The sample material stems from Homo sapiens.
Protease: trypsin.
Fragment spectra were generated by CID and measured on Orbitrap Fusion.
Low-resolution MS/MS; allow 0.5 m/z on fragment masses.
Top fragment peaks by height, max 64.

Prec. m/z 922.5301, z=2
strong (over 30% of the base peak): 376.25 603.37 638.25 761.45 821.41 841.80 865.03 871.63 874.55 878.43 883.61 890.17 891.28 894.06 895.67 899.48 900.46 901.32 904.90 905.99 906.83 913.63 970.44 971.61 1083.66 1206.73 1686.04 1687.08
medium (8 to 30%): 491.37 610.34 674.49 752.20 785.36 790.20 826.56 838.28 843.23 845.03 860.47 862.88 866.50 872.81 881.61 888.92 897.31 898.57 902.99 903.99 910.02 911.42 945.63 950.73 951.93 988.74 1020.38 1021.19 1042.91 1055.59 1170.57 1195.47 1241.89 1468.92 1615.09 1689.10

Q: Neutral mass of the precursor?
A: Neutral mass: 1843.046 Da; formula: (m/z − 1.00728) × 2.

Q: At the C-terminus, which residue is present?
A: Lysine, i.e. K.

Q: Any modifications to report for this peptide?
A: Yes. Mods: a TMT 6/10/11-plex tag on the N-terminus, acetylation on K13 and a TMT 6/10/11-plex tag on K14.

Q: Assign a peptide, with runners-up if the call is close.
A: [TMT6plex]-GFGFGGFAISAGK[Acetyl]K[TMT6plex] (near certain, 99%)

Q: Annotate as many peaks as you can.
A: 376.25 [y1]; 491.37 [b3]; 603.37 [y3]; 610.34 [a4]; 638.25 [b4]; 674.49 [y4]; 761.45 [y5]; 874.55 [y6]; 899.48 [b7]; 913.63 [precursor-H2O^2]; 945.63 [y7]; 970.44 [b8]; 971.61 [b8+i]; 1055.59 [a9]; 1083.66 [b9]; 1170.57 [b10]; 1206.73 [y10]

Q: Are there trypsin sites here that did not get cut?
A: Count: 0.

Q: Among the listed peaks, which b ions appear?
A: b3, b4, b7, b8, b9 and b10.